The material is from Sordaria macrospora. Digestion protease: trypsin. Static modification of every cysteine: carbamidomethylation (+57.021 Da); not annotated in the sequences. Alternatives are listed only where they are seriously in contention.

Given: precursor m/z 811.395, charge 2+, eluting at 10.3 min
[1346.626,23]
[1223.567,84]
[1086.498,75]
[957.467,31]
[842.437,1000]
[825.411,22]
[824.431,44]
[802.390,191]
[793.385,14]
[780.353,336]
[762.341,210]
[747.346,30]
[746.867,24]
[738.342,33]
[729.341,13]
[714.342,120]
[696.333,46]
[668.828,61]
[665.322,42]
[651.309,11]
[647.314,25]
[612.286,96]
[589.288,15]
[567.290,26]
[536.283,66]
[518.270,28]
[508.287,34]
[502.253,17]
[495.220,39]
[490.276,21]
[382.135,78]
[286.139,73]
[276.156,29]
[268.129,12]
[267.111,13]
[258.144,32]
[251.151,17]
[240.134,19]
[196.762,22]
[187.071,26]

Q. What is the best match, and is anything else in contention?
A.
* EGVLHEDPRSPEEK (0.99)

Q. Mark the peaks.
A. y2 276.156, y4 502.253, y5 589.288, y7 842.437, y8 957.467, y9 1086.498, y10 1223.567, y10²⁺ 612.286, y11²⁺ 668.828, y13²⁺ 746.867, b2 187.071, b3 286.139, b5 536.283, b6 665.322, b7 780.353, b12 1346.626, b13²⁺ 738.342, y7-H2O 824.431, y7-NH3 825.411, b3-H2O 268.129, b5-H2O 518.270, b6-H2O 647.314, b7-H2O 762.341, b13-H2O²⁺ 729.341, a3 258.144, a5 508.287, precursor-H2O²⁺ 802.390, internal LH 251.151, internal HE 267.111, internal HED 382.135, internal LHED 495.220, internal PRSPE 567.290, internal PRSPEE 696.333

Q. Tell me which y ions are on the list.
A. y2, y4, y5, y7, y8, y9, y10, y11 and y13.